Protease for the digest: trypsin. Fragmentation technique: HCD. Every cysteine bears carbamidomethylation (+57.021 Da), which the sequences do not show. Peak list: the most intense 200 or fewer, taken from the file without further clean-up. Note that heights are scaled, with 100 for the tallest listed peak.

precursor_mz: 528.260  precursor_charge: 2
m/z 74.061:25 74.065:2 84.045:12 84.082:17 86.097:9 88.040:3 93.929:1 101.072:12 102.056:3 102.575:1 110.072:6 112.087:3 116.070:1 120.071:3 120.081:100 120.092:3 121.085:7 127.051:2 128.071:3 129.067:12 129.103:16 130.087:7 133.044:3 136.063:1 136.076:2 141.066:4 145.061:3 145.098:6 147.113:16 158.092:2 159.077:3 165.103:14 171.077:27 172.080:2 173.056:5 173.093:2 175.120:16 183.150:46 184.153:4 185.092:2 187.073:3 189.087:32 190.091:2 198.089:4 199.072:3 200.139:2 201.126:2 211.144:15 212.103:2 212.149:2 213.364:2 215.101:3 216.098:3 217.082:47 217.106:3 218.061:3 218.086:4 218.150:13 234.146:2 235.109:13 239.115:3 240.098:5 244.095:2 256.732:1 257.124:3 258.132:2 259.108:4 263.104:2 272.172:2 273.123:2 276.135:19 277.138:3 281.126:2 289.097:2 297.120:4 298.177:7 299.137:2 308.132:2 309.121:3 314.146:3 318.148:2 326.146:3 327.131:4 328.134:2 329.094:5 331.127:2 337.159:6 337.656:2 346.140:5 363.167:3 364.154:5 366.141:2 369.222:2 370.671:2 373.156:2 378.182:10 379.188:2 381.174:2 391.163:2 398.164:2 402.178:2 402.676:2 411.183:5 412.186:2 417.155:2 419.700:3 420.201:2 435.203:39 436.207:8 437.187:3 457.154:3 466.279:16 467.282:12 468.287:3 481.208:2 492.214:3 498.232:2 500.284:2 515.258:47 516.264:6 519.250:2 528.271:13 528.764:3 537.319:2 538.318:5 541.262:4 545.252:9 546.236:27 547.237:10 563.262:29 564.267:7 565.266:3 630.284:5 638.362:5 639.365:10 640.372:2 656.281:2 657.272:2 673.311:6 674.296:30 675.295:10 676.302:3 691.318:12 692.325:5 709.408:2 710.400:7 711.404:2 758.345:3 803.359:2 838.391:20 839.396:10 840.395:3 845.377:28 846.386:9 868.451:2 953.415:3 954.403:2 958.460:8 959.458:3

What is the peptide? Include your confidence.
PLSQDPQDR
Chance of being right: 99%
Not ruled out: none close

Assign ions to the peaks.
84.045: imm. Q-17; 86.097: imm. L/I; 88.040: imm. D; 101.072: imm. Q; 112.087: imm. R-17; 158.092: y1-17; 175.120: y1; 183.150: a2; 184.153: a2 13C; 211.144: b2; 212.149: b2 13C; 258.132: y4(2+); 273.123: y2-17; 298.177: b3; 370.671: y6-18(2+); 498.232: y4-17; 515.258: y4; 516.264: y4 13C; 519.250: parent-18(2+); 541.262: b5; 630.284: y5; 758.345: y6; 845.377: y7; 846.386: y7 13C; 958.460: y8; 959.458: y8 13C

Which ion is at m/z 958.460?
At m/z 958.460 the ion is y8, which denotes the last 8 residues (LSQDPQDR), charge 1+.

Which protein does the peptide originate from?
Superkiller complex protein 2 (SKIC2, Q15477), residues 880 to 888.

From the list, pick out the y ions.
y1, y4, y5, y6, y7 and y8.

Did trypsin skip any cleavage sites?
No.